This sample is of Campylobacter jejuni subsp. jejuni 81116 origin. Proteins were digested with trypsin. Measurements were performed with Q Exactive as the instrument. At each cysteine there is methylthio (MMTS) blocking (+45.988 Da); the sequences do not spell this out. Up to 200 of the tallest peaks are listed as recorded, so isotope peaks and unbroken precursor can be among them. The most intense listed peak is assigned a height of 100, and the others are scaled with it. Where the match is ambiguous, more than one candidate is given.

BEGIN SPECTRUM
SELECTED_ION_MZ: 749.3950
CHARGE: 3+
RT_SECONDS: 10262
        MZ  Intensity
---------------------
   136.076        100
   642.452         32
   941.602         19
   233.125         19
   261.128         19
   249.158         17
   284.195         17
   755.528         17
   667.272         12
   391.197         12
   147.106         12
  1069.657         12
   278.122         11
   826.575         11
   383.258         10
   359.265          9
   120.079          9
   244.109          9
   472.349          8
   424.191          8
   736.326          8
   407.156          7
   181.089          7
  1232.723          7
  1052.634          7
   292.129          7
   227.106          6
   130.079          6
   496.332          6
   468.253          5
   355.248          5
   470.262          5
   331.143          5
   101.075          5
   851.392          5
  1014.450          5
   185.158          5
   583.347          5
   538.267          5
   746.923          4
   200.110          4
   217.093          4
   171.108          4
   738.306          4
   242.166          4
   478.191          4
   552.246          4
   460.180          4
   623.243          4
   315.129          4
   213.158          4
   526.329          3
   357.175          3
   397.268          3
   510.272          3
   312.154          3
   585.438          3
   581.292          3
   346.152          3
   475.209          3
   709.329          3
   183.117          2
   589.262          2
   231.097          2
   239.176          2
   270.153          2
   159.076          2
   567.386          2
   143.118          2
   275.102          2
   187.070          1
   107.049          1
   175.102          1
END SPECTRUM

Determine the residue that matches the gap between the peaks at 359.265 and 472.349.
Spacing 113.084 -> leucine or isoleucine (L/I), residue mass 113.084.

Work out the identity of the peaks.
359.265 (y3 +VLK), 472.349 (y4 +L), 585.438 (y5 +L), 642.452 (y6 +G), 826.575 (y8 +AI), 941.602 (y9 +D), 1069.657 (y10 +Q), 1232.723 (y11 +Y), 746.923 (y13^2 +PY), 391.197 (b3 +IYN), 538.267 (b4 +F), 851.392 (b7 +SEP), 1014.450 (b8 +Y), 1052.634 (y10-NH3), 526.329 (y10-H2O^2), 736.326 (b6-H2O), 249.158 (a2), 510.272 (a4), 159.076 (int DA-CO), 187.070 (int DA), 213.158 (int LV), 284.195 (int IGL), 292.129 (int YQ), 315.129 (int QDA), 357.175 (int DAIG), 407.156 (int YQD), 478.191 (int NFSE), 552.246 (int PYYQ), 667.272 (int PYYQD), 738.306 (int PYYQDA), 120.079 (imm(F)), 136.076 (imm(Y))

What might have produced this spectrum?
IYNFSEPYYQDAIGLLVLK [99%]

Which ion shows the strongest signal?
What appears at m/z 136.076 is imm(Y), namely the immonium ion of tyrosine.

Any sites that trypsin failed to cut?
No.

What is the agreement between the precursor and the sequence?
The computed m/z is 749.3963; the error is therefore -1.7 ppm.

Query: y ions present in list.
y3, y4, y5, y6, y8, y9, y10, y11 and y13.